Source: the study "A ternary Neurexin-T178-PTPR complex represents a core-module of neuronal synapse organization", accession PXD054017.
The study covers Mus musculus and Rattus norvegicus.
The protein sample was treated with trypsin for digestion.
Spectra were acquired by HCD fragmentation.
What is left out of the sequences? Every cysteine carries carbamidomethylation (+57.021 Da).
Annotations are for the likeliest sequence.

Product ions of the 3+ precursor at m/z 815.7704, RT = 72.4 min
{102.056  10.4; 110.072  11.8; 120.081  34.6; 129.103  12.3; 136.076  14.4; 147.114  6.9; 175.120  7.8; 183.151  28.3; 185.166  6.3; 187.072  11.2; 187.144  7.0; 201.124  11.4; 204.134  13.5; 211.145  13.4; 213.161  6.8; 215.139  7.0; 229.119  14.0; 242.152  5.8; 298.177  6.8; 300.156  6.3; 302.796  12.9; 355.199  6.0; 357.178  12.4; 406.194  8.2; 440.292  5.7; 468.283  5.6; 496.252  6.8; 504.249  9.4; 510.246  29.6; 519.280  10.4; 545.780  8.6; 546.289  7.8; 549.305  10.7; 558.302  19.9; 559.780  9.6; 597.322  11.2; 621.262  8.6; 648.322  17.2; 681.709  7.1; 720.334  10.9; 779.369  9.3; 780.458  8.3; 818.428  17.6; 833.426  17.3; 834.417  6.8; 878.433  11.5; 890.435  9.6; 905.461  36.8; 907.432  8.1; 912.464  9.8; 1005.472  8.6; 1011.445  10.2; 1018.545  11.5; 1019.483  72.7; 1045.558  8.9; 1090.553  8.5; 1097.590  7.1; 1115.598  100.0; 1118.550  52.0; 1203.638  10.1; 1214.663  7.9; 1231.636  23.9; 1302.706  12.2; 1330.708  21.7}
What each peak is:
ion	m/z
y1	147.11
y2	204.13
y4	406.19
y5	519.28
y6	648.32
y8	818.43
y9	905.46
y10	1018.55
y11	1115.60
y11 2+	558.30
y12	1214.66
b5	621.26
b6	720.33
b7	833.43
b8	890.44
b9	1019.48
b9 2+	510.25
b10	1118.55
b10 2+	559.78
b11	1231.64
b12	1330.71
y1-H2O	129.10
y11-H2O	1097.59
a10	1090.55
a11	1203.64
a12	1302.71
internal PL-CO	183.15
internal VI-CO	185.17
internal GE	187.07
internal LS	201.12
internal PL	211.15
internal VI	213.16
internal EV	229.12
internal PLS	298.18
internal IGE	300.16
internal PLSG	355.20
internal PLSGI	468.28
internal PLSGIE	597.32
imm(E)	102.06
imm(F)	120.08
Match: FSRDDVIGEVLVPLSGIELSDGK [very high]
Modified residues: none
Molecular formula: C108H177N27O37
Intensity explained: 77%
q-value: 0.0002
Organism: Rattus norvegicus
Observed mass: 2444.289 Da
Order not fixed by the main ion series: F1-D5, G16-I17, S20-D21